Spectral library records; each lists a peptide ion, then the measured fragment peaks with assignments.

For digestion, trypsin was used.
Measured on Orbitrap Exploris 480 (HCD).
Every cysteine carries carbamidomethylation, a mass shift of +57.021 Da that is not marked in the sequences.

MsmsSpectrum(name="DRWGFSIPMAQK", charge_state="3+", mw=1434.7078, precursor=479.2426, MZ=[120.081,129.102,130.066,130.086,136.076,143.118,147.113,153.103,157.134,159.092,173.128,175.119,183.114,183.149,185.129,187.144,195.148,200.103,201.102,201.126,211.144,215.140,228.980,229.101,229.121,233.165,248.161,257.162,258.144,262.139,272.136,275.170,282.181,283.144,287.654,300.134,346.209,357.251,363.187,428.194,466.251,477.245,515.237,516.297,517.336,537.292,564.262,574.301,617.341,634.308,652.312,662.301,677.346,699.444,703.417,721.339,730.420,731.323,748.382,749.339,834.425,845.445,861.467,862.458], h=[76,38,8,18,41,10,35,10,8,23,13,11,6,97,7,7,8,6,11,15,40,9,11,11,7,11,9,8,12,7,6,8,20,10,41,13,23,15,9,12,9,25,12,30,21,7,34,68,13,11,9,12,24,12,28,22,17,41,100,57,19,15,48,11], ion=["imm(F)","y1-H2O","","y1-NH3","","","y1","","","imm(W)","","","","","","","","","","","","","","","","","","y2-H2O","y2-NH3","","b2","y2","","","y5^2","","y3","","","internal PMAQ","","y4","b4","","","","","y5","","a5","","b5","","","","a6","","b6-H2O","","b6","","","",""])
ID confidence: high, 99%

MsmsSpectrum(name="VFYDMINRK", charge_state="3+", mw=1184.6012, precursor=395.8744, MZ=[120.070,120.081,129.102,130.087,136.076,142.124,147.044,147.113,157.134,171.076,173.129,175.119,185.129,186.124,187.145,200.140,201.124,207.114,215.140,217.138,218.149,219.079,219.149,228.135,228.972,233.092,249.161,251.103,279.098,283.144,289.164,311.141,318.177,331.195,349.193,381.215,388.710,402.249,417.256,426.167,431.260,464.217,470.237,475.265,495.254,530.341,533.284,536.243,543.776,574.330,577.302,589.835,608.341,630.304,644.358,648.310,661.381,678.347,679.375,688.340,759.391,776.409,811.376,939.478], h=[4,92,38,6,100,4,4,13,18,3,7,4,6,3,8,4,7,3,5,4,5,4,15,4,5,3,3,6,10,27,4,4,3,7,4,3,5,5,17,7,3,5,9,5,4,19,9,3,7,4,10,8,17,3,4,11,25,12,3,3,4,51,3,10], ion=["","imm(F)","y1-H2O","y1-NH3","imm(Y)","","","y1","","","","","","","","internal IN-CO","","","","","","","a2","internal IN","","","","internal YD-CO","internal YD","internal FY-CO","","internal FY","","y5^2","","","y6^2","","y3","internal FYD","","","y7^2","","","y4","","","y8^2","","","","","","y5-NH3","","y5","","","","y6-NH3","y6","","y7"])
ID confidence: high, 99%